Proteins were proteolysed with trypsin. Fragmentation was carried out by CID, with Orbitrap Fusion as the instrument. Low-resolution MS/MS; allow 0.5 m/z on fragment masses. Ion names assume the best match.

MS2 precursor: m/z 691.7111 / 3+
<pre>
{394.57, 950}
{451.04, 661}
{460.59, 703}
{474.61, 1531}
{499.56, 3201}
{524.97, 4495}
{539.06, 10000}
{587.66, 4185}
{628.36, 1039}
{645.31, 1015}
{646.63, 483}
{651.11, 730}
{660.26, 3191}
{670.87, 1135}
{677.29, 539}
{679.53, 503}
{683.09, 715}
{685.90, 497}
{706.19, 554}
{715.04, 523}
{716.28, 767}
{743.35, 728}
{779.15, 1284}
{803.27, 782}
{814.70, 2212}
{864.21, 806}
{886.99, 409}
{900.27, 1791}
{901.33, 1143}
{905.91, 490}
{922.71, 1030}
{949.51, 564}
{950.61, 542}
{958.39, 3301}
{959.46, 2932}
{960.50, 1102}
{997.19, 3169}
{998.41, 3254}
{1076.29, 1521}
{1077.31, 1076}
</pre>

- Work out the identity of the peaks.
  394.57: b3^2 | 474.61: b4^2 | 499.56: y11^2 | 539.06: b5^2 | 587.66: b6^2 | 645.31: y7 | 679.53: b8^2 | 715.04: b9^2 | 716.28: y8 | 743.35: b10^2 | 779.15: b11^2 | 803.27: y9 | 814.70: b12^2 | 864.21: b13^2 | 886.99: y15^2 | 900.27: y10 | 901.33: y10 iso1 | 997.19: y11 | 1076.29: b5 | 1077.31: b5 iso1

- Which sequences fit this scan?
  [TMT6plex]-AK[TMT6plex]EC[Carbamidomethyl]EPPSAGAAVTAR
ID confidence: 99%

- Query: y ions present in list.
  y7, y8, y9, y10, y11 and y15.

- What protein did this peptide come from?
  Endoplasmic reticulum junction formation protein lunapark (LNPK, Q9C0E8), residues 146 to 161.

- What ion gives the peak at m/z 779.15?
  That's b11^2 at m/z 779.15, in other words the first 11 residues (AKECEPPSAGA), charge 2+.